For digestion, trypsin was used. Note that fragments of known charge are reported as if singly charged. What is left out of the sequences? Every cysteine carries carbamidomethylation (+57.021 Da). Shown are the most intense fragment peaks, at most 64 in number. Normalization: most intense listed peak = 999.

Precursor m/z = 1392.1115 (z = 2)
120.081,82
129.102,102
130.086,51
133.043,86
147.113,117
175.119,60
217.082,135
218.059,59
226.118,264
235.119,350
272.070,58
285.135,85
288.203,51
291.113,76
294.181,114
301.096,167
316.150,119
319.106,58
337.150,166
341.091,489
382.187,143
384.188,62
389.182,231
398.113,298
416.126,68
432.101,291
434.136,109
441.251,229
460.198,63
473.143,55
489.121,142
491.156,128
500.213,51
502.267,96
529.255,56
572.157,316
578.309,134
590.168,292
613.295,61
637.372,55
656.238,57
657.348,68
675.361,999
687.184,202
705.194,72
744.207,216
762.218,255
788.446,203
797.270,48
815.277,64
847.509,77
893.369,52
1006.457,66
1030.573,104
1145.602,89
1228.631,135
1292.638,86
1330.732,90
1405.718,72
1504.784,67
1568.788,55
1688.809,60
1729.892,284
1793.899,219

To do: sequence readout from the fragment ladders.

The precursor ion at m/z 1392.1115 carries charge 2+, so its neutral mass is 2782.208 Da.

y fragments, read from the C-terminus, starting with one water and one proton (19.018):
y1 147.113: +128.095 = K
y2 294.181: +147.068 = F
y3 441.251: +147.070 = F
y4 578.309: +137.058 = H
y5 675.361: +97.052 = P
y6 788.446: +113.085 = L/I
y8 1030.573: +242.127 = perhaps E + L/I, or K + N (order unknown)
y9 1145.602: +115.029 = D
y10 1292.638: +147.036 = M(+15.99)
y11 1405.718: +113.080 = L/I
y12 1568.788: +163.070 = Y
y14 1793.899: +225.111 = perhaps P + Q (order unknown)
From the final y ion to the full peptide (MH+): 989.32 = an unread stretch

We read the b series from the N-terminus, starting from a proton (1.007):
b? 272.070: +271.063 = an unread stretch
b? 432.101: +160.031 = C(+57.02)
b? 489.121: +57.020 = G
b? 590.168: +101.047 = T
b? 705.194: +115.026 = D
b? 762.218: +57.024 = G

Between the cleavages of b 762.218 and y 1793.899, by the precursor mass: 228.11 = perhaps D + L/I, or E + V, or M + P (order unknown)

From these steps alone: (271.063 Da)CGTDG(228.11 Da)(225.111 Da)YLM[+15.9949]D(242.127 Da)LPHFFK. L is written for L/I.

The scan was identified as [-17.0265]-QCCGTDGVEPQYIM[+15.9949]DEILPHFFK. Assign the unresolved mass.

The gap of 271.063 is [-17.0265]-QC[+57.0215], calculated 271.063.
The gap of 228.11 is VE, calculated 228.111.
The gap of 225.111 is PQ, calculated 225.111.
The gap of 242.127 is EI, calculated 242.127.
Its calculated mass is 2782.208 Da, and the precursor gives 2782.208.

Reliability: 99%
Matched peaks: F immonium 120.081; y1-H2O 129.102; y1-NH3 130.086; C(cam) immonium 133.043; y1 147.113; internal TD 217.082; internal CG 218.059; internal PQ 226.118; internal PH 235.119; b2 272.070; internal HF 285.135; y2 294.181; internal CGT-H2O 301.096; internal CGT 319.106; internal PHF 382.187; internal PQY 389.182; b3 432.101; internal CGTD 434.136; y3 441.251; b4 489.121; internal PQYI 502.267; internal PHFF 529.255; b5-H2O 572.157; y4 578.309; b5 590.168; y5 675.361; b6-H2O 687.184; b6 705.194; b7-H2O 744.207; b7 762.218; y6 788.446; y8 1030.573; y9 1145.602; y10-CH4SO 1228.631; y10 1292.638; y11 1405.718; y12-CH4SO 1504.784; y12 1568.788; y14-CH4SO 1729.892; y14 1793.899